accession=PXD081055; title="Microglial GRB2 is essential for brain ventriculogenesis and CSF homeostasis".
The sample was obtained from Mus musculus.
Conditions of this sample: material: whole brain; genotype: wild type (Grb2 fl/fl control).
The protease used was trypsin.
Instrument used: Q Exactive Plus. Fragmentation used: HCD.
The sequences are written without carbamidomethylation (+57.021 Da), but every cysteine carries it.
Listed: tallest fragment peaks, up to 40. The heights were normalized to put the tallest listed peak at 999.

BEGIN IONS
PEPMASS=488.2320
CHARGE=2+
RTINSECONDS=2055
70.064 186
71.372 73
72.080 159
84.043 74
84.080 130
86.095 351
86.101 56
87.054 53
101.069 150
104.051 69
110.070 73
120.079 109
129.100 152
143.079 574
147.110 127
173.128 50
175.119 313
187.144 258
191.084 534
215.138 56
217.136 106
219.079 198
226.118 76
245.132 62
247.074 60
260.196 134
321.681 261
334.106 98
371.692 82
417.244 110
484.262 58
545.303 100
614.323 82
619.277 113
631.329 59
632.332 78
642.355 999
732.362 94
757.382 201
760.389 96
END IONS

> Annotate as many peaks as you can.
y1 (175.12) | y3 (417.24) | y4 (545.30) | y5 (642.36) | y5(2+) (321.68) | y6 (757.38) | b2 (219.08) | b3 (334.11) | a2 (191.08) | int. PQ (226.12) | int. MD (247.07) | imm. P (70.06) | imm. E-18 (84.04) | imm. L/I (86.10) | imm. Q (101.07) | imm. M (104.05)

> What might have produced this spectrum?
- SMDPQLER | 0.98

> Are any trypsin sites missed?
No missed cleavages.